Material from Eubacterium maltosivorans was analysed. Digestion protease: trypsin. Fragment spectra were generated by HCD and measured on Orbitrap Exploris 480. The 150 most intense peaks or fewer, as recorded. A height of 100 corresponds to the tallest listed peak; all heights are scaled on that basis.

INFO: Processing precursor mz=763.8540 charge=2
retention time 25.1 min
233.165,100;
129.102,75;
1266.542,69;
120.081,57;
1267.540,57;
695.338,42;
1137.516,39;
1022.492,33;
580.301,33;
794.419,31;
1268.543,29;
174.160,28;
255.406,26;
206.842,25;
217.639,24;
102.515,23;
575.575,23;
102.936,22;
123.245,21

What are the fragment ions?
{"580.301": "y(4)", "695.338": "y(5)", "794.419": "y(6)", "1022.492": "y(8)", "1137.516": "y(9)", "1266.542": "y(10)", "233.165": "a(2)", "120.081": "Imm-F", "1267.540": "y(10) isotope", "1268.543": "y(10) 2nd isotope"}

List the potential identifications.
FLEDNNVDYELR (prob. 0.90)

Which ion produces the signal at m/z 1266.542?
m/z 1266.542 is due to y(10), that is, the last 10 residues (EDNNVDYELR), charge 1+.

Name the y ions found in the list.
y4, y5, y6, y8, y9 and y10.

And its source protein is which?
Arsenate reductase family protein (CPZ25_012495, A0A4P9CBA6), residues 20 to 31.